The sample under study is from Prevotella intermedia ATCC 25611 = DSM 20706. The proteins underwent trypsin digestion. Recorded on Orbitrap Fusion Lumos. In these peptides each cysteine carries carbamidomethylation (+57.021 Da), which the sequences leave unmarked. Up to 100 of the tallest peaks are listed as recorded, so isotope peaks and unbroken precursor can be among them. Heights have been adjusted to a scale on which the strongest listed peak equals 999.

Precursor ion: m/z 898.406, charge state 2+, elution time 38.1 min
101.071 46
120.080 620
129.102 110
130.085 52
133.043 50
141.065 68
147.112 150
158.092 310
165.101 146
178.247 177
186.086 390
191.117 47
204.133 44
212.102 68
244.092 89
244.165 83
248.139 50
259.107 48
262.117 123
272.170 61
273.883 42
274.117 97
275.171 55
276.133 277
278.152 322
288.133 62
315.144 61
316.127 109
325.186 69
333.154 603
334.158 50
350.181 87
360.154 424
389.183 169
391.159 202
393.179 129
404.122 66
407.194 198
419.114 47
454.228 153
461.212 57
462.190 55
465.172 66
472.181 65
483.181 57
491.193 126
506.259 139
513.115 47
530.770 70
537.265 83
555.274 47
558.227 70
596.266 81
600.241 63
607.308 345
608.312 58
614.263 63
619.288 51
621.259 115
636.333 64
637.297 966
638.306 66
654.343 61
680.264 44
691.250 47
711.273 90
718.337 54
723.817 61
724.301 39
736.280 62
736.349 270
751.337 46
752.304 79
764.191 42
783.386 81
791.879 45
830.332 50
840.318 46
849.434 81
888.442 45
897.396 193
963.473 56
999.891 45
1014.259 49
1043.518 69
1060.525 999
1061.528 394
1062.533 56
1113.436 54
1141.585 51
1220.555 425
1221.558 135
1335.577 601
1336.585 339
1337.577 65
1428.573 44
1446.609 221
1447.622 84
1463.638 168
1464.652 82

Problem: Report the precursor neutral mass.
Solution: 1794.797 Da. Working: subtract the proton mass 1.00728 from the m/z, then multiply by 2.

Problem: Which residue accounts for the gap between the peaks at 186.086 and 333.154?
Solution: The match is phenylalanine (F): gap 147.068, residue mass 147.068.

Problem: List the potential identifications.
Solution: NAFQDCPNLETVEMK, probability 99%

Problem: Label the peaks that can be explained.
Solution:
147.112  y1
278.152  y2
407.194  y3
506.259  y4
607.308  y5
736.349  y6
849.434  y7
963.473  y8
1060.525  y9
530.770  y9++
1220.555  y10
1335.577  y11
1463.638  y12
186.086  b2
333.154  b3
461.212  b4
129.102  y1-H2O
130.085  y1-NH3
389.183  y3-H2O
718.337  y6-H2O
1446.609  y12-NH3
723.817  y12-NH3++
315.144  b3-H2O
316.127  b3-NH3
558.227  b5-H2O
158.092  a2
212.102  int PN
244.092  int QD
248.139  int FQ-CO
276.133  int FQ
325.186  int PNL
360.154  int VEM
391.159  int FQD
404.122  int QDC
454.228  int PNLE
555.274  int PNLET
654.343  int PNLETV
101.071  imm(Q)
120.080  imm(F)
133.043  imm(C(cam))
334.158  b3 M+1
608.312  y5 M+1
1061.528  y9 M+1
1062.533  y9 M+2
1221.558  y10 M+1
1336.585  y11 M+1
1337.577  y11 M+2
1447.622  y12-NH3 M+1
1464.652  y12 M+1

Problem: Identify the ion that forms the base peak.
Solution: The identity of the m/z 1060.525 peak is y9: the last 9 residues (PNLETVEMK), charge 1+.

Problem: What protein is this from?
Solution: Leucine rich repeat protein (PIOMA14_I_1930, A0A0S3ULT8), residues 303 to 317; number of other genes with the same peptide: 1.

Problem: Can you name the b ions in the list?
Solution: b2, b3 and b4.